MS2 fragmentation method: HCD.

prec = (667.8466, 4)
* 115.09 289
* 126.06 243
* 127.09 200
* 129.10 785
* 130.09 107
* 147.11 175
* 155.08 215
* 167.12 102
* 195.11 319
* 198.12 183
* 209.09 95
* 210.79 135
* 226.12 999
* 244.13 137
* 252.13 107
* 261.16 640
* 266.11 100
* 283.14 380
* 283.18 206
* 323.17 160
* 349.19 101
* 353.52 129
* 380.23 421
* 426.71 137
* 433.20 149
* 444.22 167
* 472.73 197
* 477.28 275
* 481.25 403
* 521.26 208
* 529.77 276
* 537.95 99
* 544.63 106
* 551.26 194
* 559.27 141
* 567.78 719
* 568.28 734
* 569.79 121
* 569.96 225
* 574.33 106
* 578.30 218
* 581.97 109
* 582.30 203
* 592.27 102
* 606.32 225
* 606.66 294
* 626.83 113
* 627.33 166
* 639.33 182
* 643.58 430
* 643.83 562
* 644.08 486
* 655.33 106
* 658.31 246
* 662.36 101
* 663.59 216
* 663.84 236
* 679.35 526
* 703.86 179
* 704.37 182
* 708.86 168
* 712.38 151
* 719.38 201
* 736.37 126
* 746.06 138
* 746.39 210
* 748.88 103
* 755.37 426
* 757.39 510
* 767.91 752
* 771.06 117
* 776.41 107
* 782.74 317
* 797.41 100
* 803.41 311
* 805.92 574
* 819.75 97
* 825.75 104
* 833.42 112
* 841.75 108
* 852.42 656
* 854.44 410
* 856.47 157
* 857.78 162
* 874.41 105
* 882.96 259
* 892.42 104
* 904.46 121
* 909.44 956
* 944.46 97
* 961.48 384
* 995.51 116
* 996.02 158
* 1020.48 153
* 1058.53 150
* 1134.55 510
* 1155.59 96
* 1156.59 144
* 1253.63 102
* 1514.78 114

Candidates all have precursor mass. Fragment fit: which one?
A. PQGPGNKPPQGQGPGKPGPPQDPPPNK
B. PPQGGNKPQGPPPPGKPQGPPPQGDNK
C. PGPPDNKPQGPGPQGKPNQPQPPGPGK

Choice B (PPQGGNKPQGPPPPGKPQGPPPQGDNK). Per candidate, the matched b and y ions number 14 for A, 38 for B and 7 for C.

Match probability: 99%
Assigned peaks: 147.11 [y1], 261.16 [y2], 433.20 [y4], 658.31 [y6], 755.37 [y7], 852.42 [y8], 426.71 [y8^2], 909.44 [y9], 1134.55 [y11], 567.78 [y11^2], 708.86 [y14^2], 757.39 [y15^2], 805.92 [y16^2], 854.44 [y17^2], 569.96 [y17^3], 882.96 [y18^2], 995.51 [y20^2], 782.74 [y24^3], 857.78 [y26^3], 643.58 [y26^4], 195.11 [b2], 323.17 [b3], 551.26 [b6], 679.35 [b7], 776.41 [b8], 904.46 [b9], 961.48 [b10], 481.25 [b10^2], 1058.53 [b11], 529.77 [b11^2], 1155.59 [b12], 578.30 [b12^2], 626.83 [b13^2], 703.86 [b15^2], 767.91 [b16^2], 544.63 [b17^3], 606.32 [b19^3], 746.06 [b23^3], 803.41 [b25^3], 129.10 [y1-18], 130.09 [y1-17], 244.13 [y2-17], 892.42 [y9-17], 1020.48 [y10-17], 559.27 [y11-17^2], 748.88 [y15-17^2], 797.41 [y16-17^2], 444.22 [b9-17^2], 944.46 [b10-17], 472.73 [b10-17^2], 521.26 [b11-17^2], 569.79 [b12-17^2], 167.12 [a2], 663.59 [parent-17^4], 127.09 [int GP-28], 155.08 [int GP], 198.12 [int PQ-28], 226.12 [int PQ], 252.13 [int GPP], 283.14 [int PQG], 283.18 [int PGK], 349.19 [int GPPP], 380.23 [int PPGK], 477.28 [int PPPGK], 574.33 [int PPPPGK], 582.30 [int PQGGNK], 592.27 [int PPPQGD], 568.28 [y11^2 M+1], 606.66 [b19^3 M+1], 627.33 [b13^2 M+1], 643.83 [y26^4 M+1], 644.08 [y26^4 M+2], 663.84 [parent-17^4 M+1], 704.37 [b15^2 M+1], 746.39 [b23^3 M+1]